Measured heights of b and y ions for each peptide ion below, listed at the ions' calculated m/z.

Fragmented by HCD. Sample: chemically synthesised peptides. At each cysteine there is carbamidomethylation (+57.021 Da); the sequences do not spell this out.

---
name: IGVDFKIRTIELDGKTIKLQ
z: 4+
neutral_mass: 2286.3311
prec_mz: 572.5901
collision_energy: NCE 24
mz: [394.255, 572.832, 602.387, 673.393, 706.416, 725.423, 750.925]
int: [7, 100, 1, 2, 2, 7, 5]
ion: ["y7++", "y10++", "y5", "y17+++", "y18+++", "y19+++", "b13++"]

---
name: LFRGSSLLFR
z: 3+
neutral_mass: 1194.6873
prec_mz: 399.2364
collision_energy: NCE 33
mz: [175.119, 322.187, 435.271, 541.809, 548.355, 561.314, 648.346, 761.430, 779.441]
int: [94, 71, 100, 76, 14, 16, 51, 21, 18]
ion: ["y1", "y2", "y3", "y9++", "y4", "b5", "b6", "b7", "y7"]

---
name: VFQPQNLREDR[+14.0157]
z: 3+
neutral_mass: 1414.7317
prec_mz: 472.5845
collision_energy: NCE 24
mz: [189.135, 247.144, 304.162, 375.203, 408.720, 472.255, 472.749, 521.275, 585.305, 658.839]
int: [3, 9, 2, 4, 3, 2, 2, 100, 65, 29]
ion: ["y1", "b2", "y2", "b3", "y6++", "b4", "y7++", "y8++", "y9++", "y10++"]

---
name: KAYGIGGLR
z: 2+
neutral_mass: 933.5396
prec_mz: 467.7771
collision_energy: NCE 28
mz: [175.119, 200.139, 345.224, 363.203, 368.211, 402.246, 420.224, 515.330, 533.308, 572.352, 735.415, 760.435, 806.452]
int: [7, 17, 1, 8, 3, 24, 3, 9, 6, 45, 100, 3, 92]
ion: ["y1", "b2", "y3", "b3", "y7++", "y4", "b4", "y5", "b5", "y6", "y7", "b8", "y8"]

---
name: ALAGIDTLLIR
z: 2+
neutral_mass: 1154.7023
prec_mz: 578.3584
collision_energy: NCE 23
mz: [175.119, 185.128, 256.166, 288.203, 313.187, 401.287, 422.269, 426.271, 450.779, 486.298, 514.371, 541.298, 542.840, 615.419, 642.346, 730.446, 755.430, 843.530, 868.514, 900.551, 971.588, 981.598]
int: [8, 62, 30, 10, 28, 14, 3, 27, 2, 54, 9, 5, 9, 16, 4, 96, 4, 19, 5, 69, 100, 2]
ion: ["y1", "b2", "b3", "y2", "b4", "y3", "y7++", "b5", "y8++", "y9++", "y4", "b6", "y10++", "y5", "b7", "y6", "b8", "y7", "b9", "y8", "y9", "b10"]

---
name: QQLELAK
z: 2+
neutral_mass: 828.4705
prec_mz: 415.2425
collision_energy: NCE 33
mz: [147.113, 218.150, 257.124, 287.184, 331.234, 370.208, 460.277, 499.251, 573.361, 683.372, 701.419]
int: [100, 85, 6, 3, 58, 2, 49, 2, 62, 5, 4]
ion: ["y1", "y2", "b2", "y5++", "y3", "b3", "y4", "b4", "y5", "b6", "y6"]

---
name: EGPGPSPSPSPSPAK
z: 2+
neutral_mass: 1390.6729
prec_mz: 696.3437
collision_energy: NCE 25
mz: [147.113, 315.203, 341.146, 402.235, 434.232, 499.287, 525.230, 526.275, 586.320, 603.312, 631.822, 683.372, 709.315, 770.404, 867.457, 893.400, 954.489, 1051.542, 1077.485, 1108.563, 1245.575]
int: [4, 17, 5, 2, 2, 14, 4, 16, 1, 100, 11, 17, 3, 3, 44, 4, 5, 19, 6, 6, 3]
ion: ["y1", "y3", "b4", "y4", "y9++", "y5", "b6", "y11++", "y6", "y13++", "y14++", "y7", "b8", "y8", "y9", "b10", "y10", "y11", "b12", "y12", "b14"]

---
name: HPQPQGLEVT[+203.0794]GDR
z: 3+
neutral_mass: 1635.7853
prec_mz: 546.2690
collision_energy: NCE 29
mz: [175.119, 235.119, 294.648, 323.159, 347.167, 363.178, 444.222, 588.289, 645.310, 651.294, 750.363, 758.394, 879.405, 887.437, 986.505]
int: [21, 100, 3, 10, 16, 24, 5, 6, 20, 5, 6, 8, 7, 17, 2]
ion: ["y1", "b2", "b5++", "b6++", "y3", "b3", "b8++", "b5", "b6", "y4", "y5", "b7", "y6", "b8", "b9"]

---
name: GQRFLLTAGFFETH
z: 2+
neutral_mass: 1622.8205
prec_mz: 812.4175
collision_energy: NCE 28
mz: [156.077, 257.124, 386.167, 533.235, 715.425, 737.325, 808.362, 816.473, 887.510, 909.410, 944.531, 1091.600, 1238.668, 1367.711, 1468.758]
int: [100, 57, 14, 14, 14, 7, 7, 7, 14, 14, 7, 14, 14, 29, 36]
ion: ["y1", "y2", "y3", "y4", "b6", "y6", "y7", "b7", "b8", "y8", "b9", "b10", "b11", "b12", "b13"]

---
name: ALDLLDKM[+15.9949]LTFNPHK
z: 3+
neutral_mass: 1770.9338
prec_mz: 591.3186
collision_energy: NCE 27
mz: [147.113, 185.128, 284.172, 300.155, 321.672, 372.195, 381.224, 413.239, 458.744, 495.267, 526.324, 565.810, 566.303, 623.816, 641.350, 642.336, 680.358, 736.900, 743.383, 794.414, 813.421, 850.956, 856.468, 916.481, 1003.503, 1029.565]
int: [5, 21, 3, 21, 2, 3, 11, 6, 3, 4, 3, 4, 9, 17, 2, 16, 26, 22, 15, 100, 2, 7, 6, 5, 4, 2]
ion: ["y1", "b2", "y2", "b3", "y5++", "y6++", "y3", "b4", "b8++", "y4", "b5", "b10++", "y9++", "y10++", "b6", "y5", "y11++", "y12++", "y6", "y13++", "b14++", "y14++", "y7", "b8", "y8", "b9"]

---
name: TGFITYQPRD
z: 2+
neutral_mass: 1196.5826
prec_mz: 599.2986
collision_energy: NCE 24
mz: [134.045, 159.076, 290.146, 306.145, 387.199, 419.229, 446.730, 515.257, 520.277, 532.780, 548.775, 678.321, 683.340, 779.368, 811.398, 892.452, 1039.521, 1096.542]
int: [6, 7, 2, 71, 36, 17, 6, 21, 19, 2, 2, 42, 3, 100, 5, 42, 4, 2]
ion: ["y1", "b2", "y2", "b3", "y3", "b4", "y7++", "y4", "b5", "b9++", "y9++", "y5", "b6", "y6", "b7", "y7", "y8", "y9"]